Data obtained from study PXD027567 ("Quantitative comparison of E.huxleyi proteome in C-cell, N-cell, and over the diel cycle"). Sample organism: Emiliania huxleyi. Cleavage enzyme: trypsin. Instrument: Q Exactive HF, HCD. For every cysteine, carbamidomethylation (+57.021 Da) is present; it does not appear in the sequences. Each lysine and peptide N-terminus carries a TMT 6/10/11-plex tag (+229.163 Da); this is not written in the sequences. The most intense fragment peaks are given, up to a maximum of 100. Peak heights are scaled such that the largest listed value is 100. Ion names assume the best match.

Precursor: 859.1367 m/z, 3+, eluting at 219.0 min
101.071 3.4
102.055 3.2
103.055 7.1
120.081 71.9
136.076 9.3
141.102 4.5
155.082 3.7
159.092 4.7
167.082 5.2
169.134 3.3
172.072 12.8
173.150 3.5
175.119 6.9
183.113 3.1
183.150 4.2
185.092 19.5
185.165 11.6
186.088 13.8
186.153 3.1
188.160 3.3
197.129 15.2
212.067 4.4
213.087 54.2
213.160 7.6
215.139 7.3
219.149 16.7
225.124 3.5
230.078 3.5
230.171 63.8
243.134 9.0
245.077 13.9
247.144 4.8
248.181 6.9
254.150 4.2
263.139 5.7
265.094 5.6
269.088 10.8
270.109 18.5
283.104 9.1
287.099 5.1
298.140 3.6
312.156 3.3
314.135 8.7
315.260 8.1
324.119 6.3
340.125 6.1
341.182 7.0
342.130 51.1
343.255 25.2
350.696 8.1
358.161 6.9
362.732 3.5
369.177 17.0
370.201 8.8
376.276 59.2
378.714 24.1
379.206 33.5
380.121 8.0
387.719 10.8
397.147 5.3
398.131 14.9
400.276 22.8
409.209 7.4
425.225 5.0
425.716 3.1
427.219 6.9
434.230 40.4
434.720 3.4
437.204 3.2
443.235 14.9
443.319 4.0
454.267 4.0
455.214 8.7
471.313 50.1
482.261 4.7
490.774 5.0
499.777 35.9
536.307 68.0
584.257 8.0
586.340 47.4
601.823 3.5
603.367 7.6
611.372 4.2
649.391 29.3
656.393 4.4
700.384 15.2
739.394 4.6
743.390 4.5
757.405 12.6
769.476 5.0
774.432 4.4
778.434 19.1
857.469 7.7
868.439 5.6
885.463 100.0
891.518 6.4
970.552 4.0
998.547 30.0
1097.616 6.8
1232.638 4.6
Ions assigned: 101.071 is immonium Q | 102.055 is immonium E | 120.081 is immonium F | 169.134 is internal VP-CO | 172.072 is internal NG | 185.092 is internal PD-CO | 185.165 is internal LV-CO | 186.088 is internal GQ | 197.129 is internal VP | 213.087 is internal PD | 213.160 is internal LV | 215.139 is internal EI-CO | 219.149 is internal VF-CO | 225.124 is internal EI-H2O | 230.078 is internal DN | 230.171 is tag ion | 243.134 is internal EI | 245.077 is internal DE | 247.144 is internal VF | 287.099 is internal DNG | 312.156 is internal VPD | 315.260 is a(1) | 324.119 is internal PDE-H2O | 342.130 is internal PDE | 343.255 is b(1) | 358.161 is internal DEI | 376.276 is y(1) | 400.276 is b(2) | 443.319 is a(3) | 455.214 is internal PDEI | 471.313 is b(3) | 536.307 is y(2) | 584.257 is internal PDEIE | 586.340 is b(4) | 649.391 is y(3) | 700.384 is b(5) | 739.394 is b(6)-H2O | 757.405 is b(6) | 778.434 is y(4) | 857.469 is a(7) | 868.439 is b(7)-NH3 | 885.463 is b(7) | 891.518 is y(5) | 970.552 is a(8) | 998.547 is b(8) | 1097.616 is b(9) | 1232.638 is y(8)
Proposed peptide: LGADNGQLVFVPDEIEICK (prob. 99%)
Monoisotopic mass: 2574.3769 Da
Backbone bonds with an ion: 15 of 18
From protein: Blue (type 1) copper domain-containing protein (EMIHUDRAFT_417113, R1B8S7)
Residues: 4-22
Precursor neutral mass: 2574.388 Da
Order not fixed by the main ion series: F10-V11, P12-E14